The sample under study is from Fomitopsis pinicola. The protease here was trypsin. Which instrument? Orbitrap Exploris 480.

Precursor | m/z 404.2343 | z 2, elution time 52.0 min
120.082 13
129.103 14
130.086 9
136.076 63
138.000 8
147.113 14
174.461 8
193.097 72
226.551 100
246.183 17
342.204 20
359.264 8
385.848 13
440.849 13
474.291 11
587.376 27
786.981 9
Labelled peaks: [(129.10, "y1-18"), (130.09, "y1-17"), (136.08, "immonium Y"), (147.11, "y1"), (193.10, "a2"), (246.18, "y2"), (342.20, "internal LDI"), (359.26, "y3"), (474.29, "y4"), (587.38, "y5")]
Putative peptide: GYLDIVK (very high)
Mods: none
Elemental formula: C38H62N8O11
Monoisotopic mass: 806.4538 Da
Bonds covered: 5 of 6
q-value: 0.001
Neutral mass: 806.454 Da